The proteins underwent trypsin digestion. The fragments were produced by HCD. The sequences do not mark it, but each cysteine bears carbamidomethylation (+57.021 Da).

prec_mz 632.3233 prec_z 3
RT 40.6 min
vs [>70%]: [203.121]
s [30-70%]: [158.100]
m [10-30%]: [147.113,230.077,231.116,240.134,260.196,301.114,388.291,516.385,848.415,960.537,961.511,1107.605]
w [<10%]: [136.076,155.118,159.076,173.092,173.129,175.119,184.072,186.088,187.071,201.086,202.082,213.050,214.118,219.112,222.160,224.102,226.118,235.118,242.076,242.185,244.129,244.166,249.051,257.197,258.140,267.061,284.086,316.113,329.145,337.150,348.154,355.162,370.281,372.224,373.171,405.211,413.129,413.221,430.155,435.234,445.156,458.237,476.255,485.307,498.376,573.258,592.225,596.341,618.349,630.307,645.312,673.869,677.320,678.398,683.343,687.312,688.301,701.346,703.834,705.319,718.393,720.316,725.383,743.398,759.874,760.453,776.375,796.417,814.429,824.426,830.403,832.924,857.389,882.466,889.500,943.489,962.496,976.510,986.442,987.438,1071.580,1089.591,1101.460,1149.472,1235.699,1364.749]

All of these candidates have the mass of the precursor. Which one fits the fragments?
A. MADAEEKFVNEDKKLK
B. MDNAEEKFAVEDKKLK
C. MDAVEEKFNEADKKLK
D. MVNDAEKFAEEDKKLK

Option D: MVNDAEKFAEEDKKLK. In terms of matched b and y ions, the counts are 6 for A, 6 for B, 5 for C and 15 for D.

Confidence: high
Matched peaks:
147.113 y1
260.196 y2
388.291 y3
516.385 y4
760.453 y6
889.500 y7
960.537 y8
1107.605 y9
1235.699 y10
618.349 y10^2
1364.749 y11
718.393 y12^2
832.924 y14^2
882.466 y15^2
231.116 b2
242.185 y2-H2O
370.281 y3-H2O
498.376 y4-H2O
372.224 y6-NH3^2
1089.591 y9-H2O
673.869 y11-H2O^2
203.121 a2
301.114 internal NDA
316.113 internal DAE
329.145 internal VND
348.154 internal FAE
355.162 internal EDK-H2O
373.171 internal EDK
405.211 internal EKF
430.155 internal NDAE
445.156 internal AEED
485.307 internal DKKL